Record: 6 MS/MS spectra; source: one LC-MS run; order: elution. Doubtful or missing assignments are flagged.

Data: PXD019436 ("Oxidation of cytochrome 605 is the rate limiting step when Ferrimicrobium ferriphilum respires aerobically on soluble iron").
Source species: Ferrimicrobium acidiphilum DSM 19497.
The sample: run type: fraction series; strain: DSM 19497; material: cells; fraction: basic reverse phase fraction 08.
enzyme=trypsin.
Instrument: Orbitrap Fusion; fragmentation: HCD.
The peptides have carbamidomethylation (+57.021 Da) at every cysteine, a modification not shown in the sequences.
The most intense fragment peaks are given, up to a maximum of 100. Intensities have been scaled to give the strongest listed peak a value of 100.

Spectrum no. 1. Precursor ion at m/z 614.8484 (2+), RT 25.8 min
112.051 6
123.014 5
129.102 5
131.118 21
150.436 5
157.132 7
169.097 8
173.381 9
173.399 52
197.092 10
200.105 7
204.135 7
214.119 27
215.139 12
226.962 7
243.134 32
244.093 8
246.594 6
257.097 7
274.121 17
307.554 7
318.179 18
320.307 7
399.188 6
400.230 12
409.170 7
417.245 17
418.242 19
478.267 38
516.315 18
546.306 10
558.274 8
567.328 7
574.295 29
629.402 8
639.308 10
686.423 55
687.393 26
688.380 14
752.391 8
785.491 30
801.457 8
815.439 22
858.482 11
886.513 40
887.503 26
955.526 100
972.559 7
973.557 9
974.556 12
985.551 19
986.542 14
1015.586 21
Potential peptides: {"VNETVGIVVNGK": 0.99}
Calculated monoisotopic mass: 1227.6823 Da
Share of listed intensity explained: 24%
Bond coverage: 8 of 11
Protein's organism: Ferrimicrobium acidiphilum
Neutral mass: 1227.682 Da
Peptide ends: one end was not made by the enzyme
Peaks accounted for: 686.423 (y7) | 785.491 (y8) | 214.119 (b2) | 1015.586 (y10) | 516.315 (y5) | 318.179 (y3) | 417.245 (y4) | 197.092 (b2-17) | 629.402 (y6) | 204.135 (y2) | 129.102 (y1-18)

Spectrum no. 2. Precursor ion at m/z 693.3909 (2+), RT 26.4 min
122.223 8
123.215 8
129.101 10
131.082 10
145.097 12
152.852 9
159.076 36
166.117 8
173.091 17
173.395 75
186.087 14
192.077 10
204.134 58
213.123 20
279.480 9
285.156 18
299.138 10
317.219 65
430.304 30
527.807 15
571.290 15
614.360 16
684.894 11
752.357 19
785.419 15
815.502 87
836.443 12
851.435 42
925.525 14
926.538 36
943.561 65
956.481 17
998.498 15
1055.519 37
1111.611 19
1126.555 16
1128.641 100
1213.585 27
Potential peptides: {"SAVGQQGSQIILGK": 0.99}
Calculated monoisotopic mass: 1384.7674 Da
Share of listed intensity explained: 59%
Bond coverage: 7 of 13
Protein's organism: Ferrimicrobium acidiphilum
Neutral mass: 1384.767 Da
Peptide ends: one end was not made by the enzyme
Peaks accounted for: 1128.641 (y11) | 815.502 (y8) | 943.561 (y9) | 317.219 (y3) | 204.134 (y2) | 159.076 (b2) | 926.538 (y9-17) | 430.304 (y4) | 1111.611 (y11-17) | 285.156 (int. VGQ) | 956.481 (b10) | 614.360 (y12(2+)) | 571.290 (b6) | 186.087 (int. GQ) | 129.101 (y1-18) | 131.082 (a2)

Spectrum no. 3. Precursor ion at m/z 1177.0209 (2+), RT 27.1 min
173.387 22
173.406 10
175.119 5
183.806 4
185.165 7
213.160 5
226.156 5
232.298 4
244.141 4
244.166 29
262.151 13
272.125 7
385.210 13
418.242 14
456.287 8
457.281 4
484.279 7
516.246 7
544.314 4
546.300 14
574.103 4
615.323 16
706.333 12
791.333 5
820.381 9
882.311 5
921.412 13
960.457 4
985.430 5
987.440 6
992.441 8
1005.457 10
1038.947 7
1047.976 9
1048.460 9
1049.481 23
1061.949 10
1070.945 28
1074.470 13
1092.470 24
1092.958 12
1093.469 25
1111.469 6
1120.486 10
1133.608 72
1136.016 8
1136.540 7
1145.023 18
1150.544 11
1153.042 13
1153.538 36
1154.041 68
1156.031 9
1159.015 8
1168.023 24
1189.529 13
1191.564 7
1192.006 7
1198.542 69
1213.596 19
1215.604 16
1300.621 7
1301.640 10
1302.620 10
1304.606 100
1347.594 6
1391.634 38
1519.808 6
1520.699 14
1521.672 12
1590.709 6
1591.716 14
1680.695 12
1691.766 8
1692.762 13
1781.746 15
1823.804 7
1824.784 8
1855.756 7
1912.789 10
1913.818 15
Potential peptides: {"LVNGGMTCESPGTGATNCGAGVSR": 0.75, "other": 0.25}
Neutral mass: 2352.027 Da
Peaks accounted for: 1304.606 (y14) | 1391.634 (y15) | 1070.945 (y22(2+)) | 1168.023 (prec-18(2+)) | 1049.481 (y11) | 1781.746 (y18) | 546.300 (y6) | 1520.699 (y16) | 418.242 (y4) | 1189.529 (y13-18) | 921.412 (y9) | 262.151 (y2) | 1680.695 (y17) | 706.333 (y7) | 1150.544 (y12) | 1912.789 (y19) | 1061.949 (y22-18(2+)) | 1120.486 (y23(2+)) | 820.381 (y8) | 992.441 (y10) | 185.165 (a2) | 1111.469 (y23-18(2+)) | 213.160 (b2) | 985.430 (y20(2+)) | 175.119 (y1) | 244.141 (y2-18)

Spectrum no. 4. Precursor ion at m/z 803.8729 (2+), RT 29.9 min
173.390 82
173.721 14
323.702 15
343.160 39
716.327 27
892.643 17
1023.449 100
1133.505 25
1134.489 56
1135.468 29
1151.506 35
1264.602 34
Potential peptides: {"VN[Deamidated]QLQGSYN[Deamidated]SYFGK": 0.80, "VNQ[Deamidated]LQGSYN[Deamidated]SYFGK": 0.10}
Protein's organism: Ferrimicrobium acidiphilum
Neutral mass: 1605.731 Da
Peaks accounted for (top candidate): 1023.449 (y9) | 1134.489 (y10-17) | 343.160 (b3) | 1151.506 (y10) | 1264.602 (y11) | 716.327 (y6) | 1133.505 (y10-18)

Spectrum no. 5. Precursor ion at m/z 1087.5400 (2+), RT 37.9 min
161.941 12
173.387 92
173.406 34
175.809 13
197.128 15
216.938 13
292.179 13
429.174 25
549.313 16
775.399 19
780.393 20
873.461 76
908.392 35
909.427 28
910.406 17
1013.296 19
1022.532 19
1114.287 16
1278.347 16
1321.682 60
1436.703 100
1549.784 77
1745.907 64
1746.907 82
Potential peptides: {"GDGQAPVLN[Deamidated]GELIESVQGAYR": 0.90}
Calculated monoisotopic mass: 2173.0651 Da
Share of listed intensity explained: 63%
Bond coverage: 6 of 20
Protein's organism: Ferrimicrobium acidiphilum
Neutral mass: 2173.065 Da
Peaks accounted for: 1436.703 (y13) | 1746.907 (y16 13C) | 1549.784 (y14) | 873.461 (y16(2+)) | 1745.907 (y16) | 1321.682 (y12) | 429.174 (b5) | 780.393 (y7) | 1022.532 (y9) | 775.399 (y14(2+)) | 197.128 (int. PV)

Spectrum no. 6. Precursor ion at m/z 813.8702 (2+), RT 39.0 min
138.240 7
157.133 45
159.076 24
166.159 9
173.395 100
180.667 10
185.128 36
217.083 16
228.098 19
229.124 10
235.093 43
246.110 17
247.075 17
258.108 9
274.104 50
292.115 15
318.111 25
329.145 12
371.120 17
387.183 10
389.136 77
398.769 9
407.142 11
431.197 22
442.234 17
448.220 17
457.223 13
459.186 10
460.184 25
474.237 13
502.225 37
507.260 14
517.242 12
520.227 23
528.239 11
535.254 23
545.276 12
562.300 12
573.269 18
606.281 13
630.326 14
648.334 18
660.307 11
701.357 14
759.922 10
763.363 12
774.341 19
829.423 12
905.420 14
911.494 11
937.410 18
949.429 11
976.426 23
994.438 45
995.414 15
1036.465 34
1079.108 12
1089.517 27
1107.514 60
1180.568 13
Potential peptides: {"AIMDAASGGYGLIDGTD": 0.99}
Calculated monoisotopic mass: 1625.7243 Da
Share of listed intensity explained: 58%
Bond coverage: 12 of 16
Protein's organism: Ferrimicrobium acidiphilum
Neutral mass: 1625.726 Da
Peptide ends: one end was not made by the enzyme
Peaks accounted for: 389.136 (y4-18) | 1107.514 (b12) | 274.104 (y3-18) | 157.133 (a2) | 994.438 (b11) | 235.093 (y2) | 502.225 (b5) | 185.128 (b2) | 1036.465 (y11-18) | 1089.517 (b12-18) | 318.111 (int. MDA) | 159.076 (int. AS) | 520.227 (y5) | 976.426 (b11-18) | 431.197 (b4) | 774.341 (b9) | 573.269 (b6) | 937.410 (b10) | 247.075 (int. MD) | 217.083 (y2-18) | 292.115 (y3) | 474.237 (a5) | 545.276 (a6) | 660.307 (b7) | 949.429 (y10-18) | 407.142 (y4) | 258.108 (int. DAA)